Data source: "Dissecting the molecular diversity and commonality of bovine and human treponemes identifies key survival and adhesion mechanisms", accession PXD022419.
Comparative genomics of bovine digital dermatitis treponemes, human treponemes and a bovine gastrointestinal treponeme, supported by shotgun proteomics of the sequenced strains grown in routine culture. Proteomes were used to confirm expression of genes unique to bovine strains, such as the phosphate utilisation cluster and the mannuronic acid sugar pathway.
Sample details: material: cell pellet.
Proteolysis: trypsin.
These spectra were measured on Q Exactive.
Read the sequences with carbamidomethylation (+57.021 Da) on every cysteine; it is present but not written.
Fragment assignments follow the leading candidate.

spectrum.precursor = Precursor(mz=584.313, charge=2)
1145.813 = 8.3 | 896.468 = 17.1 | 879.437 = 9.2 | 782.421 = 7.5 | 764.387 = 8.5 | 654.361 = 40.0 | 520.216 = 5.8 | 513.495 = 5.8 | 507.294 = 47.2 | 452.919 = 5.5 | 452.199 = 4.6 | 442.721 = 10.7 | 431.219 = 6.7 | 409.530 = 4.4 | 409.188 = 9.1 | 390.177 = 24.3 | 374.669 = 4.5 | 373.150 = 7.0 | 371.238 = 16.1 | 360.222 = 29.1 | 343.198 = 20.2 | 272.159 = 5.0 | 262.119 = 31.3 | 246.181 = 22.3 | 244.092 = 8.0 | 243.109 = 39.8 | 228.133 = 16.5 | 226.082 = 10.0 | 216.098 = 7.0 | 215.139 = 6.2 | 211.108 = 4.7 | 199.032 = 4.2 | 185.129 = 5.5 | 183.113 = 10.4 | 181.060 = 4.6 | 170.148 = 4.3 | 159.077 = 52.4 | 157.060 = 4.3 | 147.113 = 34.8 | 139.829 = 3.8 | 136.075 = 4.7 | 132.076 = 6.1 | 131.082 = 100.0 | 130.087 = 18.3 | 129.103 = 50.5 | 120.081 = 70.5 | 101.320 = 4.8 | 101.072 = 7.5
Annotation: 147.11 [y1]; 246.18 [y2]; 360.22 [y3]; 507.29 [y4]; 654.36 [y5]; 782.42 [y6]; 896.47 [y7]; 159.08 [b2]; 272.16 [b3]; 129.10 [y1-18]; 130.09 [y1-17]; 343.20 [y3-17]; 879.44 [y7-17]; 131.08 [a2]; 185.13 [internal AL]; 228.13 [internal LN]; 243.11 [internal NQ]; 262.12 [internal FN]; 390.18 [internal NQF]; 409.19 [internal FFN]; 101.07 [immonium Q]; 120.08 [immonium F]
Peptide matches:
  SALNQFFNVK [very strong]
Mods: none
Chemical formula: C54H82N14O15
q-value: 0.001
From protein: Membrane protein insertase YidC (yidC, A0AA87TFL3)
Location: 137-146
Peptide ends: one end was not made by the enzyme